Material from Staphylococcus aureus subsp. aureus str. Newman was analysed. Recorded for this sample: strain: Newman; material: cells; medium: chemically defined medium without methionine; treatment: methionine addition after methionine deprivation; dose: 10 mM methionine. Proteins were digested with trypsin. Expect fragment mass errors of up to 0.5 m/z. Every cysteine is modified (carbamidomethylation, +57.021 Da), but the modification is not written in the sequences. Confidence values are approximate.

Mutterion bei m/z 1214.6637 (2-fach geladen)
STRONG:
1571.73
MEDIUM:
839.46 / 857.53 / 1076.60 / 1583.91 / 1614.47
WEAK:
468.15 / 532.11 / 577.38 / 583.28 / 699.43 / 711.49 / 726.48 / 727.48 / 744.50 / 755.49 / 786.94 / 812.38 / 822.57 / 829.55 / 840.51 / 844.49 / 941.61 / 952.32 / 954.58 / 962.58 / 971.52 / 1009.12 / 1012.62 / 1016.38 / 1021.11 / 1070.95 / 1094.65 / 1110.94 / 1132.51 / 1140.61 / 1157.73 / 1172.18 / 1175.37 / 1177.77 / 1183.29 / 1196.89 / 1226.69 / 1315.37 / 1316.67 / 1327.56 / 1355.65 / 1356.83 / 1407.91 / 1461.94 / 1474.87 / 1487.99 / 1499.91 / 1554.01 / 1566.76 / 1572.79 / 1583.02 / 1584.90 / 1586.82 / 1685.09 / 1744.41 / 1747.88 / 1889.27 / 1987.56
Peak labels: 583.28: y5; 1316.67: y11; 1474.87: y13; 1571.73: y14; 1685.09: y15; 1889.27: y17; 1009.12: y19^2; 744.50: b8; 857.53: b9; 954.58: b10; 1554.01: y14-H2O; 726.48: b8-H2O; 839.46: b9-H2O; 1094.65: b12-H2O; 829.55: a9; 1572.79: y14 iso1
Putative IDs:
- LQGLGAGFIPGTLNTEIYDSIIK(+8) - 0.90
PTMs: a heavy SILAC label on K23
Molecular formula: C105[13C]6H178N24[15N]2O34
Monoisotopic mass: 2427.3141 Da
Intensity explained: 50%
Backbone bonds with an ion: 7 of 22
Protein: Cysteine synthase (cysK, P63870)
Organism: Staphylococcus aureus